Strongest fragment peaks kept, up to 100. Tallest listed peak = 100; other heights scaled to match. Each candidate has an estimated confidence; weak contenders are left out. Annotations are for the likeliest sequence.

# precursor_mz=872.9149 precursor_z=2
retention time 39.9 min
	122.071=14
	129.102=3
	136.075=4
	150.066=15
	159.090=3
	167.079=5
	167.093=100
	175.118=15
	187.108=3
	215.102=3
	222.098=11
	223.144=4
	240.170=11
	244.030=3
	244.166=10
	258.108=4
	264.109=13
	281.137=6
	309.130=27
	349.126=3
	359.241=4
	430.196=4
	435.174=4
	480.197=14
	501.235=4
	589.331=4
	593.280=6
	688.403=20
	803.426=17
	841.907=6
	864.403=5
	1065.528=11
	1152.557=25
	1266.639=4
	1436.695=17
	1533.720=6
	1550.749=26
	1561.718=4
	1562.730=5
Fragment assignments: 175.118 y1 +R, 359.241 y3 +IA, 589.331 y5 +TE, 688.403 y6 +V, 803.426 y7 +D, 1065.528 y9 +FD, 1152.557 y10 +S, 1436.695 y13 +GNI, 1550.749 y14 +N, 309.130 b2 +[Carbamidomethyl]-HN, 480.197 b4 +GN, 593.280 b5 +I, 1533.720 y14-NH3, 349.126 b3-NH3, 167.093 a1, 281.137 a2, 864.403 precursor-NH3++, 187.108 DV-CO internal, 215.102 DV internal
Shortlist:
1. [Carbamidomethyl]-HNGNISFDDVTEIAR | about even
2. H[Carbamidomethyl]NGNISFDDVTEIAR | less likely
Neutral mass: 1743.815 Da

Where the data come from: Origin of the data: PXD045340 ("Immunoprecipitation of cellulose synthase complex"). The biological source of the sample is Arabidopsis thaliana. Proteolysis: trypsin. Acquisition details: instrument Q Exactive, fragmentation HCD.